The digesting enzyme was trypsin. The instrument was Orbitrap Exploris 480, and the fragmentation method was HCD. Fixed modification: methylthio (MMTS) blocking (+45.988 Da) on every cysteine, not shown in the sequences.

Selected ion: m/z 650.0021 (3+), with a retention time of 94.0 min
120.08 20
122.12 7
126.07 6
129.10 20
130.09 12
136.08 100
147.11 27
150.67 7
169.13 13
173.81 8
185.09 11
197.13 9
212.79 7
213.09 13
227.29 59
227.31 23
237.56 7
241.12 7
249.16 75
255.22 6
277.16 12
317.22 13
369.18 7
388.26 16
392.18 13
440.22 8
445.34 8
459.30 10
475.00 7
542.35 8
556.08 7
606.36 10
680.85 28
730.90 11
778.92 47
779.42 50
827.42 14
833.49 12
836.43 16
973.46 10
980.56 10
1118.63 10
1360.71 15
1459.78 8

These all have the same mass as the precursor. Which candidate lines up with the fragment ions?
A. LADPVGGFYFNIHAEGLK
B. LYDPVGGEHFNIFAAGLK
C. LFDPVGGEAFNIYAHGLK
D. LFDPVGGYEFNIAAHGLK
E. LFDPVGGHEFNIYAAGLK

B fits best.

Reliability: secure
Assignments: 120.08 -> immonium F | 129.10 -> y1-H2O | 130.09 -> y1-NH3 | 136.08 -> immonium Y | 147.11 -> y1 | 169.13 -> internal PV-CO | 185.09 -> internal DP-CO | 197.13 -> internal PV | 213.09 -> internal DP | 249.16 -> a2 | 277.16 -> b2 | 317.22 -> y3 | 369.18 -> internal DPVG | 388.26 -> y4 | 392.18 -> b3 | 440.22 -> internal PVGGE | 459.30 -> y5 | 606.36 -> y6 | 680.85 -> y13(2+) | 778.92 -> y15(2+) | 779.42 -> y15(2+) 13C | 827.42 -> y16-H2O(2+) | 833.49 -> y8 | 836.43 -> y16(2+) | 980.56 -> y9 | 1360.71 -> y13 | 1459.78 -> y14